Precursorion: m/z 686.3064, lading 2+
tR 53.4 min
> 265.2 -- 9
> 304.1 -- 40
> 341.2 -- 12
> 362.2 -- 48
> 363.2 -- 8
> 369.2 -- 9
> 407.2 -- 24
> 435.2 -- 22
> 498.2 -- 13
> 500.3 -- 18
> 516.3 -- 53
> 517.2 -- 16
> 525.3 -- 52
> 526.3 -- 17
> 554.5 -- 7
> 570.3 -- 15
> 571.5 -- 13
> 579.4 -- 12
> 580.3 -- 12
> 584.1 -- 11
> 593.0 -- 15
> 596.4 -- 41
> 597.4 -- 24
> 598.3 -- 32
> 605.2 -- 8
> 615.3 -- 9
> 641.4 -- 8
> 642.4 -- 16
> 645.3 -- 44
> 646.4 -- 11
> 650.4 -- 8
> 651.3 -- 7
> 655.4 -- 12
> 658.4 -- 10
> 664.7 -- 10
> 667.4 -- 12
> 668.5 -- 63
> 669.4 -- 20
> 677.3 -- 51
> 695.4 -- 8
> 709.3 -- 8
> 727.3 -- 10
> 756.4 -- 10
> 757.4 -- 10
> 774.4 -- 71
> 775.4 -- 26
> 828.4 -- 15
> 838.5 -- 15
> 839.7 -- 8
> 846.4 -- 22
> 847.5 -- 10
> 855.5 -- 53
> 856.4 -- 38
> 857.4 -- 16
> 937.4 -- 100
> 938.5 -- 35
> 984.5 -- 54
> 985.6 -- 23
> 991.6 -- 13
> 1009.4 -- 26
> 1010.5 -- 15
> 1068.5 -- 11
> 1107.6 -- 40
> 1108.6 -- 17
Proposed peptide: YTGLYEEPDER (99%)
Modifications: none; Elemental formula: C60H86N14O23; Mass error: -0.6 ppm; Cleavages seen: 6 of 10; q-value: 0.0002; From protein: PrkA protein (prkA, Q1D060); Protein positions: 562-572; Measured neutral mass: 1370.598 Da
Peak identities: {"304.1": "y2", "516.3": "y4", "645.3": "y5", "774.4": "y6", "937.4": "y7", "1107.6": "y9", "554.5": "y9++", "265.2": "b2", "435.2": "b4", "598.3": "b5", "727.3": "b6", "1068.5": "b9", "709.3": "b6-H2O", "838.5": "b7-H2O", "407.2": "a4", "570.3": "a5", "828.4": "a7", "677.3": "parent-H2O++", "517.2": "y4 isotope", "646.4": "y5 isotope", "775.4": "y6 isotope", "839.7": "b7-H2O isotope", "938.5": "y7 isotope", "1108.6": "y9 isotope"}

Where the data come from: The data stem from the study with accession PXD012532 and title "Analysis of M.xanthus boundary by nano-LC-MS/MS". The biological source of the sample is Myxococcus xanthus DK 1622. Proteomics of Myxococcus xanthus colony boundaries formed between wild-type DK1622 and the incompatible immunity mutant ΔMXAN_0049 on agar plates. Cells from the boundary zone are compared with cells from non-boundary interaction zones (DK1622 against DK1622 and ΔMXAN_0049 against ΔMXAN_0049), with three biological replicates each. Recorded for this sample: strain: DK1622; material: colony cells from interaction zone; medium: CTT agar (1.5%); pairing: wild type with wild type (non-boundary); genotype: wild type. The enzyme used for digestion was trypsin. Setup: LTQ Orbitrap Velos, CID. Expect fragment mass errors of up to 0.5 m/z.